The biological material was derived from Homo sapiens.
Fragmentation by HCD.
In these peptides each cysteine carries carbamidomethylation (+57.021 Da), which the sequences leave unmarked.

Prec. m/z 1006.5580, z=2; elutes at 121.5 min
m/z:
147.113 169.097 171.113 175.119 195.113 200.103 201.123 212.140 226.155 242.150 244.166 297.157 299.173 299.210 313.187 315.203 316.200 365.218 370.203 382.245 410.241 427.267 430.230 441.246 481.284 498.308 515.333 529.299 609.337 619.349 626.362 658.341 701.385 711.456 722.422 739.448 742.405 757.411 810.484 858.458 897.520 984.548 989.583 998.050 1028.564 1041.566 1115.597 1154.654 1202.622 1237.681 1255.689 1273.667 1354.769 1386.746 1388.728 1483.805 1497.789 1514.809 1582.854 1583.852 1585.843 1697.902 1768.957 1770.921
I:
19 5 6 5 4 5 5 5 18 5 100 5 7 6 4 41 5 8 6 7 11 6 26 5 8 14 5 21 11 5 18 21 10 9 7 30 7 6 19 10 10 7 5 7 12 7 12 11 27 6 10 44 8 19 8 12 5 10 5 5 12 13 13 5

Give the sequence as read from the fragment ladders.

The 2+ precursor at m/z 1006.5580 corresponds to a neutral mass of 2011.101 Da.

y-ion series, C-terminus onward, starting at 19.018 (water plus a proton):
y1 147.113: +128.095 = K
y2 244.166: +97.053 = P
y3 315.203: +71.037 = A
y4 430.230: +115.027 = D
y5 529.299: +99.069 = V
y6 658.341: +129.042 = E
y7 757.411: +99.070 = V
y8 858.458: +101.047 = T
y10 1028.564: +170.106 = a gap consistent with A + V, or G + L/I
y11 1115.597: +87.033 = S
y12 1202.622: +87.025 = S
y13 1273.667: +71.045 = A
y14 1386.746: +113.079 = L/I
y15 1514.809: +128.063 = Q
y16 1585.843: +71.034 = A
The last y ion falls 426.27 short of MH+, which corresponds to a gap, left open

With a proton (1.007) as the starting point, the b ladder from the N-terminus reads:
b? 299.210: +298.203 = a gap, left open
b? 427.267: +128.057 = Q
b? 498.308: +71.041 = A
b? 626.362: +128.054 = Q
b? 739.448: +113.086 = L/I
b? 810.484: +71.036 = A
b? 897.520: +87.036 = S
b? 984.548: +87.028 = S
b? 1041.566: +57.018 = G
b? 1154.654: +113.088 = L/I
b? 1255.689: +101.035 = T
b? 1354.769: +99.080 = V
b? 1483.805: +129.036 = E
b? 1697.902: +214.097 = a gap consistent with D + V
b? 1768.957: +71.055 = A
The gap from the last b ion to the whole peptide (MH+, less water) is 225.14, which corresponds to a gap consistent with K + P

Together the steps give (298.203 Da)QAQLASSGLTVEVDAPK, with each open stretch written as its mass. L = Leu or Ile.

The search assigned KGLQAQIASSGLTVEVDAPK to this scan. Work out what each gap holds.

298.203 = KGL (calculated 298.200)
Total: 2011.095 Da calculated, 2011.101 Da from the precursor.

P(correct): 0.99
What each peak is:
y1: 147.113
b2-NH3: 169.097
GL internal: 171.113
QA internal: 200.103
TV internal: 201.123
y2-H2O: 226.155
LQ internal: 242.150
y2: 244.166
GLQ internal: 299.173
b3: 299.210
LQA internal: 313.187
y3: 315.203
b4-NH3: 410.241
b4: 427.267
y4: 430.230
LQAQ internal: 441.246
b5: 498.308
y5: 529.299
b6-NH3: 609.337
b13-H2O++: 619.349
b6: 626.362
y6: 658.341
a7: 711.456
b7-NH3: 722.422
b7: 739.448
b15++: 742.405
y7: 757.411
b8: 810.484
y8: 858.458
b9: 897.520
b10: 984.548
prec-NH3++: 998.050
y10: 1028.564
b11: 1041.566
y11: 1115.597
b12: 1154.654
y12: 1202.622
b13-H2O: 1237.681
b13: 1255.689
y13: 1273.667
b14: 1354.769
y14: 1386.746
b15: 1483.805
y15-NH3: 1497.789
y15: 1514.809
y16: 1585.843
b17: 1697.902
b18: 1768.957